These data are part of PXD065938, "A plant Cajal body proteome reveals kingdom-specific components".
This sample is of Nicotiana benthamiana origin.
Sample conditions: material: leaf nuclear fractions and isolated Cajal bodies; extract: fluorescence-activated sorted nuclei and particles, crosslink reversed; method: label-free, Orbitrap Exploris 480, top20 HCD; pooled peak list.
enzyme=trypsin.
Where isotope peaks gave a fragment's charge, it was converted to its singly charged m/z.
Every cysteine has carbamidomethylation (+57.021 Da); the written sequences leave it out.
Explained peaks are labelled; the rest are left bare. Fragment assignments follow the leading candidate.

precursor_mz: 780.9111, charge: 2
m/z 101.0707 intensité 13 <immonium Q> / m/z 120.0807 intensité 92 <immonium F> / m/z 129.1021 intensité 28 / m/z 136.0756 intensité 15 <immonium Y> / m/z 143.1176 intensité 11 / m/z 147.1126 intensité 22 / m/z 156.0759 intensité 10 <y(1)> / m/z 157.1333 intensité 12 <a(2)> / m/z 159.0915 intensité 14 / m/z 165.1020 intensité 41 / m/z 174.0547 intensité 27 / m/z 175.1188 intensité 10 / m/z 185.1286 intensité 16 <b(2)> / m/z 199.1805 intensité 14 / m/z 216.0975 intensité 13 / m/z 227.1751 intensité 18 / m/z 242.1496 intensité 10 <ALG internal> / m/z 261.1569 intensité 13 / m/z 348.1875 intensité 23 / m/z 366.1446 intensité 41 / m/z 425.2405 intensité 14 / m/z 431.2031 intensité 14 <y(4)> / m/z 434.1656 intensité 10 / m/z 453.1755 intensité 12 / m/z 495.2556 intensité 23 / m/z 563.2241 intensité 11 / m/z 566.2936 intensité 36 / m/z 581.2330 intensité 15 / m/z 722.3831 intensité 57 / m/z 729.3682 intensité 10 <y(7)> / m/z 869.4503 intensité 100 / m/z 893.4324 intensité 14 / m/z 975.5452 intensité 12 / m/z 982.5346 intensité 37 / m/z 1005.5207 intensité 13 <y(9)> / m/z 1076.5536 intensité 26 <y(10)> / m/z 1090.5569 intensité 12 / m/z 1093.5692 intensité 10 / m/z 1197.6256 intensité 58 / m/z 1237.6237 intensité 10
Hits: {"LAATQALYNALGFAH": "leaning"}